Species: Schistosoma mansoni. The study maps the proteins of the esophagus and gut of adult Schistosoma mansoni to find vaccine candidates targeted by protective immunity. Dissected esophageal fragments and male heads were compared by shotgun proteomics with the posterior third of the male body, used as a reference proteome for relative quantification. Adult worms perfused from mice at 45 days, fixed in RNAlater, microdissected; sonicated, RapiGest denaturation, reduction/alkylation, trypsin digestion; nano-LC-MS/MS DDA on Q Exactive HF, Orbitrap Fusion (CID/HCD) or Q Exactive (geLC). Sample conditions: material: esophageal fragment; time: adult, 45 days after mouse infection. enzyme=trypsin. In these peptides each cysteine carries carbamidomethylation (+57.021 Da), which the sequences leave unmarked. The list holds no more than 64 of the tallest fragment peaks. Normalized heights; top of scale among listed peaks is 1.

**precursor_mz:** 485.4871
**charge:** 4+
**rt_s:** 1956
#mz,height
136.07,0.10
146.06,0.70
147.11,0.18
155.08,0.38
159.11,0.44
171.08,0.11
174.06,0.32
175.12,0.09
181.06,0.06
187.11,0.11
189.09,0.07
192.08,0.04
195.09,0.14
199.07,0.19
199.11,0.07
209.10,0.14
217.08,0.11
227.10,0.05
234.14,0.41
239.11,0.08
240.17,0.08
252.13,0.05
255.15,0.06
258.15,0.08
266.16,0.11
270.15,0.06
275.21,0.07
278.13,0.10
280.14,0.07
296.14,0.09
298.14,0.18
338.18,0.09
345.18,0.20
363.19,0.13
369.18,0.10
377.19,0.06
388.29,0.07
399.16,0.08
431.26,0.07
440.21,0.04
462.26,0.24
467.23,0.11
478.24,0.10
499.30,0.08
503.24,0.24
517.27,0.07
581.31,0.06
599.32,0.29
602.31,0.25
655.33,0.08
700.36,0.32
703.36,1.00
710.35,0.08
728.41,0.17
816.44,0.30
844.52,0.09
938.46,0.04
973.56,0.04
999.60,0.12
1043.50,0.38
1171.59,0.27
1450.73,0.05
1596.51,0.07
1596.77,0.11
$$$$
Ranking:
1. (+42.01)-MESVAAHKDEVTHVESK (0.99)
Mods: acetylation on the N-terminus; Elemental formula: C81H131N23O30S; Calculated monoisotopic mass: 1937.9153 Da; Intensity explained: 39%; Backbone bonds with an ion: 11 of 16; Measured neutral mass: 1937.919 Da; Stretches of unproven order: E2-S3, A5-H7, D9-V11
Ion assignments: 146.06 is a1, 234.14 is y2, 1043.50 is y9, 700.36 is y6, 174.06 is b1, 599.32 is y5, 1171.59 is y10, 462.26 is y4, 345.18 is y3-H2O, 147.11 is y1, 363.19 is y3, 467.23 is int(EVTH), 338.18 is int(VTH), 258.15 is int(SVA), 280.14 is int(AAH), 517.27 is y14+++, 581.31 is y5-H2O, 1450.73 is y13